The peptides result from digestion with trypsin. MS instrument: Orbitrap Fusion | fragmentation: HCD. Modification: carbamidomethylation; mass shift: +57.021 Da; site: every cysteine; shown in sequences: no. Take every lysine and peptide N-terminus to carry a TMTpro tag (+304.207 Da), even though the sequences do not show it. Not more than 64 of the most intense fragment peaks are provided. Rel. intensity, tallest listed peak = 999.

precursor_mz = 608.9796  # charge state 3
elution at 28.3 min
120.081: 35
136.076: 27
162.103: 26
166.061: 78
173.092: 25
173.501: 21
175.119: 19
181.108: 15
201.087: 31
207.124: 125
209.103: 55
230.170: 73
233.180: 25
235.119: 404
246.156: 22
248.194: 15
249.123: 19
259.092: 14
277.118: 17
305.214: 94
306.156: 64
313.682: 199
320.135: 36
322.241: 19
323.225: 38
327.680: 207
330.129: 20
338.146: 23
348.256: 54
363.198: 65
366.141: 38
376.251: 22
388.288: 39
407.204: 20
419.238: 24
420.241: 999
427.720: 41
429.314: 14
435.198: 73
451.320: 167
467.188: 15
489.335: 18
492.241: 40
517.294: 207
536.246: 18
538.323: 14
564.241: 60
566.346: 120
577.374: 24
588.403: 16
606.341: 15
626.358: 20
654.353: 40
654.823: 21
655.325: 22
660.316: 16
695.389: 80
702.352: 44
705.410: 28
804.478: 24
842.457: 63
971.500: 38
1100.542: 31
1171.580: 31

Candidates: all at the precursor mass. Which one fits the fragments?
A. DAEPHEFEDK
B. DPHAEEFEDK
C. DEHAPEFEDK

DPHAEEFEDK, labeled B. Matching the b and y ions to the spectrum gives 8 for A, 15 for B and 8 for C.

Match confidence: 0.99
Ion assignments: 120.081 = imm(F), 173.092 = int AE-CO, 181.108 = int HA-CO, 201.087 = int AE, 207.124 = int PH-CO, 209.103 = int HA, 235.119 = int PH, 249.123 = int EF-CO, 259.092 = int EE, 277.118 = int EF, 305.214 = tag ion, 306.156 = int PHA, 320.135 = int HAE-H2O, 327.680 = b3 2+, 330.129 = int AEE, 338.146 = int HAE, 363.198 = b4 2+, 420.241 = b1, 427.720 = b5 2+, 435.198 = int PHAE, 451.320 = y1, 467.188 = int HAEE, 492.241 = b6 2+, 517.294 = b2, 564.241 = int PHAEE, 566.346 = y2, 626.358 = a3, 654.353 = b3, 654.823 = y8 2+, 655.325 = y8 2+ M+1, 695.389 = y3, 842.457 = y4, 971.500 = y5, 1100.542 = y6, 1171.580 = y7